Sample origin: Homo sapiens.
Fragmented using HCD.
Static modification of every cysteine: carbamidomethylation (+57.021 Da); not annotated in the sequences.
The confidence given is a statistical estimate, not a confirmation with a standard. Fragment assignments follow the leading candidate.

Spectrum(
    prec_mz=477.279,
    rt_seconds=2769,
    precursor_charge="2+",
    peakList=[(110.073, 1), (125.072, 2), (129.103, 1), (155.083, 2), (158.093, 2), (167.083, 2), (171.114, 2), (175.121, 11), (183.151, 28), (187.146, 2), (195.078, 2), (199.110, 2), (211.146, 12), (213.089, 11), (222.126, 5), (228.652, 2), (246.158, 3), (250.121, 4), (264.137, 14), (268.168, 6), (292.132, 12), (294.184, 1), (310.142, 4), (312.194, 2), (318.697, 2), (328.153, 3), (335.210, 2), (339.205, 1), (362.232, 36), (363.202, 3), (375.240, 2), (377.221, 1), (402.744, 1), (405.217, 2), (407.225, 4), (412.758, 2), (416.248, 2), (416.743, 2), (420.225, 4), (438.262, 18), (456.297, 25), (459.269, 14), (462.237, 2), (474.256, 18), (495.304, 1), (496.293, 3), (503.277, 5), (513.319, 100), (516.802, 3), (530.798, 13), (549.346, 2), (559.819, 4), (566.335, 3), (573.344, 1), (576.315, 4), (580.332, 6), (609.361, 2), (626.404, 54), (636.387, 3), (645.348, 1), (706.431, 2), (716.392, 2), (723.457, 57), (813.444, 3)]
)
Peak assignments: y1 +R at 175.121 | y2 +A at 246.158 | y4 +PL at 456.297 | y4++ at 228.652 | y5 +G at 513.319 | y6 +L at 626.404 | y7 +P at 723.457 | y7++ at 362.232 | y8++ +T at 412.758 | b3 +[+42.0106]-STP at 328.153 | y1-NH3 at 158.093 | y5-NH3 at 496.293 | y7-NH3 at 706.431 | b2-H2O at 213.089 | b3-H2O at 310.142 | internal GP at 155.083 | internal LG at 171.114 | internal PL-CO at 183.151 | internal TP at 199.110 | internal PL at 211.146 | internal PLG at 268.168 | internal TPL-H2O at 294.184 | internal TPL at 312.194 | internal GPLA at 339.205 | internal PLGPLA at 549.346
Plausible peptides:
1) [+42.0106]-STPLGPLAR - 0.99
Intensity explained: 68%; Bond coverage: 7 of 8; Source protein: AT-rich interactive domain-containing protein 3B (ARID3B, Q8IVW6)